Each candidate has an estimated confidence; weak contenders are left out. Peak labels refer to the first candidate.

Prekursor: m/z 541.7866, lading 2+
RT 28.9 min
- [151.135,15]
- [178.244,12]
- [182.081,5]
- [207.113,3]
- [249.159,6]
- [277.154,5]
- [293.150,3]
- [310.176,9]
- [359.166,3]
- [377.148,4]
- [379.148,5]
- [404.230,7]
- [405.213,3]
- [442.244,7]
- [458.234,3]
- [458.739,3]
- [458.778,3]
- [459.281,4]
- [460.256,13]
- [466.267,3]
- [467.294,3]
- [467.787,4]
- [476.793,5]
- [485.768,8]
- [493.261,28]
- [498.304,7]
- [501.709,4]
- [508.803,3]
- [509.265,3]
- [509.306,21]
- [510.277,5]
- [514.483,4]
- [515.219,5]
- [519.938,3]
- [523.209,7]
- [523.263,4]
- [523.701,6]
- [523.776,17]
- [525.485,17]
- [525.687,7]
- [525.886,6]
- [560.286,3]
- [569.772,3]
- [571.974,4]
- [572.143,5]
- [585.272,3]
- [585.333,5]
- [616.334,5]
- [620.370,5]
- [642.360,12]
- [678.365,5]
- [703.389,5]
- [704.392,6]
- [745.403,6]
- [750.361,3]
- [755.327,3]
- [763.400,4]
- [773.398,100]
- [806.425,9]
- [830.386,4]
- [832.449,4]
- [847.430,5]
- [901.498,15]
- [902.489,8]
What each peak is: 182.081 = y1 | 310.176 = y2 | 585.272 = y5 | 498.304 = b4 | 585.333 = b5 | 642.360 = b6 | 773.398 = b7 | 901.498 = b8 | 293.150 = y2-NH3 | 442.244 = b8-H2O 2+ | 745.403 = a7
Match: REIVSGMKY
ID confidence: secure
Modifications: none; Calculated mass: 1081.5590 Da; Source protein: Rho GDP-dissociation inhibitor 1 (ARHGDIA, P52565); Residues: 120-128; Measured neutral mass: 1081.559 Da

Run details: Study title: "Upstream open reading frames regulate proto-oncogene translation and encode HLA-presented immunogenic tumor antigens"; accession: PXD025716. This one is from Homo sapiens. Experimental condition: material: CD34-enriched hematopoietic progenitor cells from mobilized blood; clinical group: benign (no hematological malignancy); extract: HLA class I peptides (W6/32 immunoaffinity); method: nano-LC-MS/MS, Orbitrap Fusion Lumos, CID, positive. Which protease was used? None; the peptides were measured undigested. Fragmentation used: CID.